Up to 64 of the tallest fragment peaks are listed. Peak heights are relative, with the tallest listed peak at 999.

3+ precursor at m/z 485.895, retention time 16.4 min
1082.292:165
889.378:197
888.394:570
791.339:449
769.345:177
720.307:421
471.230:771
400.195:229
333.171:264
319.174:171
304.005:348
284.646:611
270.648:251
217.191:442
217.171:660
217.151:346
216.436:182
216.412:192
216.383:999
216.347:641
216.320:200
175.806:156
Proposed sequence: GRGEAPPAGEEEEK, probability 0.90
Mods: none | Calculated monoisotopic mass: 1454.6638 Da | Intensity explained: 39% | Bonds covered: 5 of 13 | From protein: Density-regulated protein (denr, Q6DH65) | Residues: 90-103 | Organism: Danio rerio | Observed mass: 1454.663 Da
Labelled peaks: b6^2+ at 284.646, b7^2+ at 333.171, b4 at 400.195, b5 at 471.230, y6 at 720.307, y7 at 791.339, y8 at 888.394

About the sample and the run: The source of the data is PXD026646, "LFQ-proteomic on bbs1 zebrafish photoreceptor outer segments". The sample was taken from Danio rerio. Outer segments isolated from dissected retinae, sucrose gradient enrichment, iST kit digestion (trypsin), iRT spike-in; nanoLC C18 (M-Class) on Q Exactive HF-X, DDA top20 HCD, label-free quantification. Recorded for this sample: material: photoreceptor outer segments (retina); genotype: bbs1 knockout; time: adult, 5 months; extract: sucrose gradient enriched outer segments. Proteins were digested with trypsin. Fragmentation mode: HCD.